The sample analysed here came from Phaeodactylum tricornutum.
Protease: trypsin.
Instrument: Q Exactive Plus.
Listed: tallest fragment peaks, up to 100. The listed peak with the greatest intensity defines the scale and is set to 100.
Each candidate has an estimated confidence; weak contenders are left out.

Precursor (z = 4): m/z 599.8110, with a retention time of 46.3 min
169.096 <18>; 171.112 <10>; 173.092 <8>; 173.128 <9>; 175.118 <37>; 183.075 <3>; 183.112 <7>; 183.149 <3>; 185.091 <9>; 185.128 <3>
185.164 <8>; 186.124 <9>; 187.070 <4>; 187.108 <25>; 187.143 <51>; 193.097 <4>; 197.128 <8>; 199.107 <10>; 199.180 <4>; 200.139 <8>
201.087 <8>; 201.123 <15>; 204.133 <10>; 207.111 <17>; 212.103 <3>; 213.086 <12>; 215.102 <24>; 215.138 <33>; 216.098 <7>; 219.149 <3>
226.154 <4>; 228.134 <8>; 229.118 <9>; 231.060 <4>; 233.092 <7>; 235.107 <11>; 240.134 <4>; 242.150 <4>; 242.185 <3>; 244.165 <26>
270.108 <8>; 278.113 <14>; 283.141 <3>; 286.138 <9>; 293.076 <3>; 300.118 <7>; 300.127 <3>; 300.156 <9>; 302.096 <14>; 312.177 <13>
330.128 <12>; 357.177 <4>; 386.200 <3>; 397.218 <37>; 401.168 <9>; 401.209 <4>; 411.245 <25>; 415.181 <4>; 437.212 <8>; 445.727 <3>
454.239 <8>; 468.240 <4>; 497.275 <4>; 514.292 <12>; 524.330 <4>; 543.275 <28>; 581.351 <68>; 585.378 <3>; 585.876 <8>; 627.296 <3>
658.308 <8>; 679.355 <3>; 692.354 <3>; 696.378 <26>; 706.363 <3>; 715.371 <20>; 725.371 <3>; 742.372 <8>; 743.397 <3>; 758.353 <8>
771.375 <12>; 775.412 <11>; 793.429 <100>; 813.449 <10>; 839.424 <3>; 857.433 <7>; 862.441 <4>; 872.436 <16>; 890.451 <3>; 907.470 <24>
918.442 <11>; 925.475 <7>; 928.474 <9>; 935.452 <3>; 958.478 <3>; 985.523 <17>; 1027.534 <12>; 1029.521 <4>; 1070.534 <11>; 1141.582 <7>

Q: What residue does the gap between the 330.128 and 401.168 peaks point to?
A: The difference is 71.040, which corresponds to alanine (A), residue mass 71.037.

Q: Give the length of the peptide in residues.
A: The peptide is 22 residues long.

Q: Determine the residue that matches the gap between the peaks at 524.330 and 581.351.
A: The observed gap, 57.021, agrees with the residue mass of glycine (G), 57.021.

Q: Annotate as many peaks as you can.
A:
y1 175.118
y2 312.177
y3 411.245
y4 524.330
y5 581.351
y6 696.378
y7 793.429
y7²⁺ 397.218
y8 907.470
y8²⁺ 454.239
y9 1070.534
y10 1141.582
b2 215.102
b3 330.128
b4 401.168
b7 743.397
b8 857.433
b10 1027.534
y6-NH3 679.355
y7-H2O 775.412
y8-NH3 890.451
y8-NH3²⁺ 445.727
y11-NH3²⁺ 627.296
b8-H2O 839.424
a2 187.108
internal LG 171.112
internal EA-CO 173.092
internal EA-H2O 183.075
internal PD-CO 185.091
internal AL 185.128
internal DA 187.070
internal NL-CO 200.139
internal EA 201.087
internal VE-CO 201.123
internal AY-CO 207.111
internal NP 212.103
internal PD 213.086
internal TN 216.098
internal NL 228.134
internal VE 229.118
internal DD 231.060
internal AY 235.107
internal LK 242.185
internal PDG 270.108
internal YN 278.113
internal GVE 286.138
internal DAL 300.156
internal DDA 302.096
internal GVEA 357.177
internal TNLG 386.200
internal DDAL 415.181

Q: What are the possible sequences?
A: VDDALKTNLGVEAYNPDGIVHR
Estimated confidence: confident, 99%